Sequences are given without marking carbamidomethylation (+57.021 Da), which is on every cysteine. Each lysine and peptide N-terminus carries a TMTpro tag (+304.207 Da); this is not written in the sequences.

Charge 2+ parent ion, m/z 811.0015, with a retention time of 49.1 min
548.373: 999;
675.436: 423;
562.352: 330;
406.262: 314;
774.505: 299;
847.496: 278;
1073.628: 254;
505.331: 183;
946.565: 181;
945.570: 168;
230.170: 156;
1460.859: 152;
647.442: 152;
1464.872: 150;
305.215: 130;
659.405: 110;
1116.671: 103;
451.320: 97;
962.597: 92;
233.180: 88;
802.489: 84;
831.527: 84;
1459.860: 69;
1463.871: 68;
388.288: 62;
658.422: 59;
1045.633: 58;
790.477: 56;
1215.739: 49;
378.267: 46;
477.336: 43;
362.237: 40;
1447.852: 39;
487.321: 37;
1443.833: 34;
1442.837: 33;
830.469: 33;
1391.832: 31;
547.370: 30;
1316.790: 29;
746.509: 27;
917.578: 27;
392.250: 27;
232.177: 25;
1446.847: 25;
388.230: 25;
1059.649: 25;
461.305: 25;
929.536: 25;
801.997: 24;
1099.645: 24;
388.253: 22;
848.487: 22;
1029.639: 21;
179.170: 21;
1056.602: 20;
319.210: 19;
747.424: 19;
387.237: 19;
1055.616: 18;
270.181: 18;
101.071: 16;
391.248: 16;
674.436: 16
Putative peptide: TVGIVGNQPK
Certainty: firm
PTMs: only the fixed ones; Calculated mass: 1619.9856 Da; Precursor error: +1.8 ppm; Explained intensity: 78%; Bonds covered: 9 of 9; Protein: Propionyl-CoA carboxylase beta chain, mitochondrial (PCCB, P05166); Location: 351-360; Observed mass: 1619.988 Da; Residues whose order the peaks leave open: none
Ions assigned: 451.320 [y1]; 548.373 [y2]; 790.477 [y4]; 847.496 [y5]; 946.565 [y6]; 1059.649 [y7]; 1116.671 [y8]; 1215.739 [y9]; 406.262 [b1]; 505.331 [b2]; 562.352 [b3]; 675.436 [b4]; 774.505 [b5]; 831.527 [b6]; 945.570 [b7]; 1073.628 [b8]; 658.422 [y3-H2O]; 659.405 [y3-NH3]; 830.469 [y5-NH3]; 929.536 [y6-NH3]; 1099.645 [y8-NH3]; 487.321 [b2-H2O]; 1055.616 [b8-H2O]; 1056.602 [b8-NH3]; 378.267 [a1]; 477.336 [a2]; 647.442 [a4]; 746.509 [a5]; 917.578 [a7]; 1045.633 [a8]; 801.997 [p-H2O^2+]; 802.489 [p-NH3^2+]; 270.181 [internal VGI]; 101.071 [immonium Q]; 305.215 [cleaved tag]

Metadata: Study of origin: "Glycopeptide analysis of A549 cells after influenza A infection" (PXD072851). Conditions of this sample: organism: Homo sapiens; influenza A virus; strain: A549; material: cells; fraction: F13. Enzyme used for proteolysis: trypsin. The fragmentation method was HCD.